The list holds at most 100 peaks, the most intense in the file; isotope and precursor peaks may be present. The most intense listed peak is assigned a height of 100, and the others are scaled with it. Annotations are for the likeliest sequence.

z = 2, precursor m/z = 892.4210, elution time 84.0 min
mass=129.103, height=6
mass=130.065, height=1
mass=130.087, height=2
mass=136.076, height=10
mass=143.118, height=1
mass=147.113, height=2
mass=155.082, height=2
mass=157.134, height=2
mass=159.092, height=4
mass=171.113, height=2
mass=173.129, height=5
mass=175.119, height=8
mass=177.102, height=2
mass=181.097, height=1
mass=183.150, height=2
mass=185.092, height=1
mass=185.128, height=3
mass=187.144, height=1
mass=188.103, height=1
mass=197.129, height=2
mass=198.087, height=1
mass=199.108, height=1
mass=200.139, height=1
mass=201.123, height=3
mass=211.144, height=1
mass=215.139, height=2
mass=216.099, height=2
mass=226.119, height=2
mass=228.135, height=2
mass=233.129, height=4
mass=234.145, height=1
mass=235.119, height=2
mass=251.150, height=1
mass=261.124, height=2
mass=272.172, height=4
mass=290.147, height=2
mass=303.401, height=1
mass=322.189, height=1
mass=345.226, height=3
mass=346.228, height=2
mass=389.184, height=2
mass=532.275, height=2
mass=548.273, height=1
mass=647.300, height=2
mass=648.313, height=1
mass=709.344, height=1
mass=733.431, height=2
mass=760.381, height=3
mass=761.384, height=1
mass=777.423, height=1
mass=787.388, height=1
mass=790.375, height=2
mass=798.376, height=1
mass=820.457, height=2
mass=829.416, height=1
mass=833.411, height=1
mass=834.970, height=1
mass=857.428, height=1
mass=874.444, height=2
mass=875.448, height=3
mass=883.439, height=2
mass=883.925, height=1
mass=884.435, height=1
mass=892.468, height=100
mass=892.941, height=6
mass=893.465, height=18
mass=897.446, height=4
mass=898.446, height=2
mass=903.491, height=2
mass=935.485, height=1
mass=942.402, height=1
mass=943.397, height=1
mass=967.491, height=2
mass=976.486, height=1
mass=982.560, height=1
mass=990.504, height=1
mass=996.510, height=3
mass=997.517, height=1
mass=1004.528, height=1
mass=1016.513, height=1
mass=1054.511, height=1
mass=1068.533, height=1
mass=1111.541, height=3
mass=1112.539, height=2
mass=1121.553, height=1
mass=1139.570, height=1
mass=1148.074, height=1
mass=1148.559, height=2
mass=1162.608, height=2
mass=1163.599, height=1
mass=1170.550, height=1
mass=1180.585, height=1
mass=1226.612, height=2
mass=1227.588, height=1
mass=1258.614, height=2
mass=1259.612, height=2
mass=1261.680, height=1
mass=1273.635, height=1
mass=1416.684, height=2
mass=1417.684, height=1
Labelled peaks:
175.119: y1 +R
290.147: y2 +D
532.275: y4 +LE
647.300: y5 +D
760.381: y6 +L
897.446: y7 +H
996.510: y8 +V
1111.541: y9 +D
1258.614: y10 +F
1416.684: y12 +GT
790.375: y13++ +Y
177.102: a2
136.076: immonium Y
761.384: y6 isotope
898.446: y7 isotope
997.517: y8 isotope
1112.539: y9 isotope
1259.612: y10 isotope
1417.684: y12 isotope
Proposed sequence: GFYGTFDVHLDLEDR
Posterior probability: 99%
Also possible: none in contention
Precursor mass error: +3.4 ppm
Explained intensity: 17%
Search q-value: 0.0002
Organism: Homo sapiens
Residues whose order the peaks leave open: G1-F2, G4-T5, L12-E13

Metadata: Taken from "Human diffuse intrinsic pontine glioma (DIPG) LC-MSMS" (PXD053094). Sampled organism(s): Homo sapiens. Recorded for this sample: material: anti-Flag immunoprecipitate from whole-cell lysate; extract: Flag affinity pull-down, SDS-PAGE gel bands. Digested with trypsin. Measured on Q Exactive HF (HCD).